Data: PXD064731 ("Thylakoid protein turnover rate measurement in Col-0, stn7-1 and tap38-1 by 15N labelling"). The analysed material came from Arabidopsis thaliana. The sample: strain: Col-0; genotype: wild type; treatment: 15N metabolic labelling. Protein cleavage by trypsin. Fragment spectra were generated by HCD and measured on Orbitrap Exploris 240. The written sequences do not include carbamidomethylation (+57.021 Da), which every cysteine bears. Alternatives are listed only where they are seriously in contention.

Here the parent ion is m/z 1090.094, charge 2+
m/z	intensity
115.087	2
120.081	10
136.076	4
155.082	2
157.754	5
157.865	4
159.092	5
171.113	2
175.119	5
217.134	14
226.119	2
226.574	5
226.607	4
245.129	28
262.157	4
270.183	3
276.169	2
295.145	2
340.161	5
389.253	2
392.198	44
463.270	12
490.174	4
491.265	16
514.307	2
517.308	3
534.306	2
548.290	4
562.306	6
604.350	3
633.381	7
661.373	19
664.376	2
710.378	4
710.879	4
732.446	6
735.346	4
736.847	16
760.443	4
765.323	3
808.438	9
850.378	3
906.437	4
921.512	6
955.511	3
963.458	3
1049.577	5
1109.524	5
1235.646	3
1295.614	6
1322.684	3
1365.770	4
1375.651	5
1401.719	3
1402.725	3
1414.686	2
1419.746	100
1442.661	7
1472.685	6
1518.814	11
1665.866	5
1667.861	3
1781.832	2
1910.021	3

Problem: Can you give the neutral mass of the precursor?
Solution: The value is 2178.173 Da, the product of (m/z − 1.00728) and 2.

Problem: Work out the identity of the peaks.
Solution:
175.12	y1 +R
276.17	y2 +T
389.25	y3 +I
517.31	y5 +GA
664.38	y6 +F
808.44	y8 +GS
921.51	y9 +I
1049.58	y10 +Q
1235.65	y11 +W
1322.68	y12 +S
1419.75	y13 +P
710.38	y13^2+
1518.81	y14 +V
1665.87	y15 +F
1910.02	y17 +PF
955.51	y17^2+
171.11	b2 +LG
270.18	b3 +V
514.31	b5 +PF
661.37	b6 +F
760.44	b7 +V
1401.72	y13-H2O
1402.73	y13-NH3
633.38	a6
732.45	a7
217.13	internal PF-CO
245.13	internal PF
295.15	internal FF
392.20	internal PFF
491.27	internal VPFF
120.08	imm F
159.09	imm W
710.88	y13^2+ isotope

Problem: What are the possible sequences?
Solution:
1. LGVPFFVPSWQIGSFGAITR: 0.99
Likely also present: QVQDDGDRLVWFPGANPPEWLDGSMIGDR/3 at m/z 1090.85, with y7 735.35, y8 850.38, y9 963.46, y13 1472.69